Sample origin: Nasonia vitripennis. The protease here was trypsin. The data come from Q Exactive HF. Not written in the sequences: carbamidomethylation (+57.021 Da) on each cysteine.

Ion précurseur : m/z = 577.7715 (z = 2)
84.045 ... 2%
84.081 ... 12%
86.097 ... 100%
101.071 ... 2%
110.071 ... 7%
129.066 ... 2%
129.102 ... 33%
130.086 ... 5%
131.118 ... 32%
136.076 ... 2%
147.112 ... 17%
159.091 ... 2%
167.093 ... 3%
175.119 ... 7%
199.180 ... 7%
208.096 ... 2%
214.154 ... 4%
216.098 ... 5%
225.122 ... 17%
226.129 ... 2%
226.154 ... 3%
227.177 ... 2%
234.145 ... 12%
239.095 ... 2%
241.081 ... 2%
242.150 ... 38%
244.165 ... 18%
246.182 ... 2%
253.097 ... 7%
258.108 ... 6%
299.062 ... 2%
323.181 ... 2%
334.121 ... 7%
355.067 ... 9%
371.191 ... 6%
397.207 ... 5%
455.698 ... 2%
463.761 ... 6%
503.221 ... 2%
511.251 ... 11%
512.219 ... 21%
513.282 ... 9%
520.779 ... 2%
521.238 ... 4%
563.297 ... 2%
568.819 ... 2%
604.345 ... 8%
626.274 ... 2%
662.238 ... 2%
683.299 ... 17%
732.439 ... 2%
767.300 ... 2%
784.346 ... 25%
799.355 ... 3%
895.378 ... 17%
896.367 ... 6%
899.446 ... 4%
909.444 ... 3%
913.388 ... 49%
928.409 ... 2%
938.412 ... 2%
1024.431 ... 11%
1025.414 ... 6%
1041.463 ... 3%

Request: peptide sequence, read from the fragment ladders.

Precursor at m/z 577.7715 and 2+, hence neutral mass 1153.528 Da.

y ladder from the C-terminus, baseline water + proton = 19.018:
y1 147.112: +128.094 = K
y2 234.145: +87.033 = S
y3 397.207: +163.062 = Y
y4 511.251: +114.044 = N
y5 626.274: +115.023 = D
y6 683.299: +57.025 = G
y7 784.346: +101.047 = T
y8 913.388: +129.042 = E
Subtract the last y ion from the whole peptide (MH+): 241.15 = maybe L/I + Q; order not shown

In the b series, reading runs from the N-terminus and begins at a proton (1.007):
b2 242.150: +241.143 = maybe L/I + Q; order not shown
b3 371.191: +129.041 = E

These steps get as far as <gap 241.143>ETGDNYSK, leaving the gaps open.

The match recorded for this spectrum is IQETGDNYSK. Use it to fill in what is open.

241.143: IQ, 241.143 by calculation
Peptide mass: 1153.525 Da (calculated).

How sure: near certain, 99%
Peak assignments: imm E-18 (84.045), imm K-17 (84.081), imm L/I (86.097), imm Q (101.071), y1-18 (129.102), y1-17 (130.086), imm Y (136.076), y1 (147.112), a2 (214.154), b2-17 (225.122), y2 (234.145), b2 (242.150), int(QE) (258.108), b3 (371.191), y3 (397.207), y4 (511.251), y9-18(2+) (512.219), y5 (626.274), y6 (683.299), y7 (784.346), y8-18 (895.378), y8-17 (896.367), y8 (913.388)